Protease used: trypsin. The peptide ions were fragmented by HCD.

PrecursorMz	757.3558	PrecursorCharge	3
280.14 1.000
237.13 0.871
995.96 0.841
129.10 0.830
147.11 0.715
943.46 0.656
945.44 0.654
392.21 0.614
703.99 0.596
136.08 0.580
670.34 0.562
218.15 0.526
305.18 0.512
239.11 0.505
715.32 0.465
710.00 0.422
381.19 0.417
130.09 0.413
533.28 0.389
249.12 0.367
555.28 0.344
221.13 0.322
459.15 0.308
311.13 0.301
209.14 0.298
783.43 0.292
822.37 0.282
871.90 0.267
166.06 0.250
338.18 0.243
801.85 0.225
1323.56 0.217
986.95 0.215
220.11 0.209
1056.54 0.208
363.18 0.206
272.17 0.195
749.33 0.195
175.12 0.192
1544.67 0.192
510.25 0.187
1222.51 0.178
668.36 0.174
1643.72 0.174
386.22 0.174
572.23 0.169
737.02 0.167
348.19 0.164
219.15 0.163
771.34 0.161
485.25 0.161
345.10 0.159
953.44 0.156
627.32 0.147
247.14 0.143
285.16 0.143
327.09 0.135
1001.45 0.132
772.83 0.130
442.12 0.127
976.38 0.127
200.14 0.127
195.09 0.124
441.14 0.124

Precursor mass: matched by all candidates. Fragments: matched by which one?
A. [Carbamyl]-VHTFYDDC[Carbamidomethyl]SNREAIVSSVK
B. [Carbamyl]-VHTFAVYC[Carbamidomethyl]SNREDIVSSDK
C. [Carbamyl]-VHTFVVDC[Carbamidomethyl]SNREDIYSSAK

Pick C, [Carbamyl]-VHTFVVDC[Carbamidomethyl]SNREDIYSSAK.

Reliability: 99%
What each peak is: 129.10 -> y1-H2O, 130.09 -> y1-NH3, 136.08 -> immonium Y, 147.11 -> y1, 200.14 -> y2-H2O, 218.15 -> y2, 219.15 -> internal FV-CO, 221.13 -> internal TF-CO, 239.11 -> internal HT, 247.14 -> internal FV, 249.12 -> internal TF, 280.14 -> b2, 305.18 -> y3, 348.19 -> internal TFV, 363.18 -> b3-H2O, 381.19 -> b3, 392.21 -> y4, 485.25 -> internal HTFV, 510.25 -> b4-H2O, 555.28 -> y5, 627.32 -> b5, 668.36 -> y6, 710.00 -> y18 3+, 715.32 -> y12 2+, 772.83 -> y13 2+, 801.85 -> b13 2+, 822.37 -> y14 2+, 871.90 -> y15 2+, 945.44 -> y16 2+, 986.95 -> y17-H2O 2+, 995.96 -> y17 2+, 1001.45 -> b8, 1544.67 -> y13, 1643.72 -> y14